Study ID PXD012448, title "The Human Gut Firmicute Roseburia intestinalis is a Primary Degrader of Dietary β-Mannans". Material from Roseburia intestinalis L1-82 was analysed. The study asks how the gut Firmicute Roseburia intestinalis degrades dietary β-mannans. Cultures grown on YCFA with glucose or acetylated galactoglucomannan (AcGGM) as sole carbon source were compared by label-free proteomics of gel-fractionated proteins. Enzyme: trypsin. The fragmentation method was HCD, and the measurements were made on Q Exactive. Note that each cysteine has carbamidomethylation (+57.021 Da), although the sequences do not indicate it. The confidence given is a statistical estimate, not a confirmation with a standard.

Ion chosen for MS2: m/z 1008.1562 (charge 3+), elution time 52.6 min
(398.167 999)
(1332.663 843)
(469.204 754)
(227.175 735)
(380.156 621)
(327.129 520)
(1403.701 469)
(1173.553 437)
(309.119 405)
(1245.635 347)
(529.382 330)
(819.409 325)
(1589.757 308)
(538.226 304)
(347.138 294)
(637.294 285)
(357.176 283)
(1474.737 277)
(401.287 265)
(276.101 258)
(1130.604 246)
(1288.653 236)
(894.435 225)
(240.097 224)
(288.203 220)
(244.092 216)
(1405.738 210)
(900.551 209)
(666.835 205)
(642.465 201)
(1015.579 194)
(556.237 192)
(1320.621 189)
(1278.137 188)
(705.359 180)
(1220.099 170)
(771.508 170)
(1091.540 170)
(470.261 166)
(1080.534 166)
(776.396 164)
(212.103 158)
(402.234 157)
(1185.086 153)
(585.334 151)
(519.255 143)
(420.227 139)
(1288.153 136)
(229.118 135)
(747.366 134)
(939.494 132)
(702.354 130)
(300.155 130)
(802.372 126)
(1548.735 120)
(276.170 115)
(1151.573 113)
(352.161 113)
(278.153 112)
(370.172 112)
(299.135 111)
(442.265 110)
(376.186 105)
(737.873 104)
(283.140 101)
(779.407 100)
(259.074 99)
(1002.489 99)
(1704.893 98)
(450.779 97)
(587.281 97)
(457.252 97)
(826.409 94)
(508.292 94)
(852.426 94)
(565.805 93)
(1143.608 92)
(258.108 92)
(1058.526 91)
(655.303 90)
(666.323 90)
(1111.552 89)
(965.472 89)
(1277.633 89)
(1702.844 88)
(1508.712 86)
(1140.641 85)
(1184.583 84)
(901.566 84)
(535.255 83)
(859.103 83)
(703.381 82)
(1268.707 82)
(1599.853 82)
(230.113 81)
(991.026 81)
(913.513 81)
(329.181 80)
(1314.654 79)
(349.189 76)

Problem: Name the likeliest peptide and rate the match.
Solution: [-17.0265]-QQSAASVFKQDFLDAASDDDEEIKIIR (99%)

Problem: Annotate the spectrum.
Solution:
288.203  y2
401.287  y3
529.382  y4
642.465  y5
771.508  y6
900.551  y7
450.779  y7^2
1015.579  y8
508.292  y8^2
1130.604  y9
565.805  y9^2
1245.635  y10
1332.663  y11
666.835  y11^2
1403.701  y12
702.354  y12^2
1474.737  y13
737.873  y13^2
1589.757  y14
1702.844  y15
1184.583  y20^2
1277.633  y22^2
240.097  b2
327.129  b3
398.167  b4
469.204  b5
556.237  b6
655.303  b7
802.372  b8
1058.526  b10
1173.553  b11
587.281  b11^2
1320.621  b12
1548.735  b14
442.265  y7-17^2
1314.654  y11-18
309.119  b3-18
380.156  b4-18
538.226  b6-18
637.294  b7-18
212.103  a2
299.135  a3
370.172  a4
1002.489  precursor-17^3
227.175  int(II)
229.118  int(LD)
230.113  int(SAA)
244.092  int(QD)
258.108  int(DAA)
276.170  int(FK)
300.155  int(LDA)
329.181  int(AASV)
376.186  int(DFL)
519.255  int(FKQD)
1185.086  y20^2 isotope
1278.137  y22^2 isotope
Likely co-fragmented peptide: M[+15.9949]QAFGNDYVYIDAIHQNITNLPELAR, charge 3, m/z 1008.16; its peaks: b2 276.101, b3 347.138, y5 585.334, y8 913.513, y10 1140.641, y15 1704.893